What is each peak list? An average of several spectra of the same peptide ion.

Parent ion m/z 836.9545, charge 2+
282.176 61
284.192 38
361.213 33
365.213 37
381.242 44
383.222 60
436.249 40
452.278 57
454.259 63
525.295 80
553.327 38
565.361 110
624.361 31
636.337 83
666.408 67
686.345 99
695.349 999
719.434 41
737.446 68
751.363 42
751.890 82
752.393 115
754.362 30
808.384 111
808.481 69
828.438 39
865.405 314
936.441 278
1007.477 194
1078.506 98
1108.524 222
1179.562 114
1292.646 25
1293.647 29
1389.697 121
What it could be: {"GLIPLATAAGGDGFASVR": "99%"}
Modified residues: none; Formula: C74H121N21O23; Cleavages seen: 12 of 17; Protein match: Dihydroflavonol 4-reductase (A1, P51108); Order not shown by the fragments: G1-L2, G13-A15, S16-R18
Ion assignments:
| m/z | ion |
|---|---|
| 361.213 | y3 |
| 636.337 | y6 |
| 751.363 | y7 |
| 808.384 | y8 |
| 865.405 | y9 |
| 936.441 | y10 |
| 1007.477 | y11 |
| 1108.524 | y12 |
| 1179.562 | y13 |
| 1292.646 | y14 |
| 1389.697 | y15 |
| 695.349 | y15^2 |
| 751.890 | y16^2 |
| 284.192 | b3 |
| 381.242 | b4 |
| 565.361 | b6 |
| 666.408 | b7 |
| 737.446 | b8 |
| 808.481 | b9 |
| 686.345 | y15-18^2 |
| 719.434 | b8-18 |
| 828.438 | precursor-17^2 |
| 282.176 | internal PLA |
| 383.222 | internal PLAT |
| 454.259 | internal PLATA |
| 525.295 | internal PLATAA |
| 752.393 | y16^2 13C |
| 1293.647 | y14 13C |

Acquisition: This sample is of Zea mays origin. Fragmented using CID.